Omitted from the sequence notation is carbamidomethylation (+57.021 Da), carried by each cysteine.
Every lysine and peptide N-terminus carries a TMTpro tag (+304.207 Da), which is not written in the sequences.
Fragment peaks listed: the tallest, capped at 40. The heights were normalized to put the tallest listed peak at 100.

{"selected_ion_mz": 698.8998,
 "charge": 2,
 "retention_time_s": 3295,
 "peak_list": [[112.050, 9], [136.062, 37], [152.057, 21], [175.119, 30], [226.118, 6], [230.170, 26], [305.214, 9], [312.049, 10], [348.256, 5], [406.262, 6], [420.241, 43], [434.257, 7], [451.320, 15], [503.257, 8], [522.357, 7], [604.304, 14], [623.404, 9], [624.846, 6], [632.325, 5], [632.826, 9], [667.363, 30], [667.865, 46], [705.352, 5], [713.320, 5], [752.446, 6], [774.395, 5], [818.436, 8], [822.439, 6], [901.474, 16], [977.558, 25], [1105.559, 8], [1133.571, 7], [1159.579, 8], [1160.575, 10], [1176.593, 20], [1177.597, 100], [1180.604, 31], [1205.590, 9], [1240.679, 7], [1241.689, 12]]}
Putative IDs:
* DPQETAK, 99%
PTMs: only the fixed ones; Formula: C48[13C]14H103N11[15N]4O20; Theoretical neutral mass: 1395.7855 Da; Error: -0.3 ppm; Explained intensity: 18%; Protein match: Major vault protein (MVP, Q14764); Protein positions: 554-560; Organism: Homo sapiens
Marked peaks: 305.214: intact tag; 420.241: b1; 451.320: y1; 522.357: y2; 623.404: y3; 752.446: y4; 774.395: b4; 977.558: y6
Looks chimeric with: EM[Oxidation]LTTQAER, 2+, precursor 699.86. Ions: 175.119: y1; 503.257: y4; 604.304: y5; 705.352: y6; 818.436: y7

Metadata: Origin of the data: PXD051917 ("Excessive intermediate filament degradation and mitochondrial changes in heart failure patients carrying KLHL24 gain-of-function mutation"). The biological source of the sample is Homo sapiens. Digestion of the proteins employed trypsin. MS instrument: Orbitrap Exploris 480 | fragmentation: HCD.